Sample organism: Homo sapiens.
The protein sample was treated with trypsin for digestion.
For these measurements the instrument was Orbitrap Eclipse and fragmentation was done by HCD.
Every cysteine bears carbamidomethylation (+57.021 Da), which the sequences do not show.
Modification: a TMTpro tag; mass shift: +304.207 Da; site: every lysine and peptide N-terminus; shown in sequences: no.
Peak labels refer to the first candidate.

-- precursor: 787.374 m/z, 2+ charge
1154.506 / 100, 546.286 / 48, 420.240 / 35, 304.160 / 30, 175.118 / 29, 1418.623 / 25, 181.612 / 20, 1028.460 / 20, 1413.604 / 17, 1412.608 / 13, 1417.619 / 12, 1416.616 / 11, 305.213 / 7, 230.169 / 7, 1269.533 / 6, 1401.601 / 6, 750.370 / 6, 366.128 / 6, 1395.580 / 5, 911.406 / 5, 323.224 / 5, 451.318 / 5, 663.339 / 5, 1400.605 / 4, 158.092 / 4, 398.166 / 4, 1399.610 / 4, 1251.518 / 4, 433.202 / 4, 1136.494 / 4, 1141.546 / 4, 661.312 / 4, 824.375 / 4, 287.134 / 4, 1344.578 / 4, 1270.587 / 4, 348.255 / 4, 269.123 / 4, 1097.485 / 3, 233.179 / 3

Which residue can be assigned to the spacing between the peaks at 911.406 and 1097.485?
Observed difference: 186.079. Matching residue: tryptophan (W). Residue mass: 186.079.

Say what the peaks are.
y1 +R = 175.118, y2 +E = 304.160, y3 +E = 433.202, y4 +I = 546.286, y5 +D = 661.312, y6 +Y = 824.375, y7 +S = 911.406, y8 +W = 1097.485, y9 +G = 1154.506, b1 +N(deam) = 420.240, b3 +GW = 663.339, b4 +S = 750.370, b6 +YD = 1028.460, b7 +I = 1141.546, b8 +E = 1270.587, y1-NH3 = 158.092, y2-NH3 = 287.134, y9-H2O = 1136.494, internal SYD = 366.128, intact tag = 305.213

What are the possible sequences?
N(deam)GWSYDIEER
Estimated confidence: 0.99

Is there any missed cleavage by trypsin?
Missed sites: 0.

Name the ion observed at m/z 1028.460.
That peak, m/z 1028.460, is b6: the first 6 residues (NGWSYD), charge 1+.

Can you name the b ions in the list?
b1, b3, b4, b6, b7 and b8.